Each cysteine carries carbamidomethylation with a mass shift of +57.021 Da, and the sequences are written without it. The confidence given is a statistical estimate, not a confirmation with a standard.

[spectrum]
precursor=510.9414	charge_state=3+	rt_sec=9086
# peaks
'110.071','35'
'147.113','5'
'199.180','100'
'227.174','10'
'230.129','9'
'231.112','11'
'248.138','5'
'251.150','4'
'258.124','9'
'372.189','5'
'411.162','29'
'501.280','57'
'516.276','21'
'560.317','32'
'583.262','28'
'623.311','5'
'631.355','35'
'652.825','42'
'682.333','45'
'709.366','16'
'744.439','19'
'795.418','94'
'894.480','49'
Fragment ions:
m/z 583.262: y4
m/z 682.333: y5
m/z 795.418: y6
m/z 894.480: y7
m/z 516.276: y8^2
m/z 652.825: y11^2
m/z 709.366: y12^2
m/z 227.174: b2
m/z 199.180: a2
m/z 411.162: internal DASH
m/z 110.071: imm. H
Proposed sequence: LLDASHVIVFCTR (confidence 75%) / ILDASHVIVFCTR (confidence 25%)
Neutral mass: 1529.802 Da

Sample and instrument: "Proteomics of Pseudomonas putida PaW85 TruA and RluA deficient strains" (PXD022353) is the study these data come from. Organism of origin: Pseudomonas putida KT2440. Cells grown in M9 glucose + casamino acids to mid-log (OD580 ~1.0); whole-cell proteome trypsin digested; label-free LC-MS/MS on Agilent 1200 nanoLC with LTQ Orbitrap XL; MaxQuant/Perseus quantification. Proteolytic enzyme: trypsin. Acquisition was done on LTQ Orbitrap XL.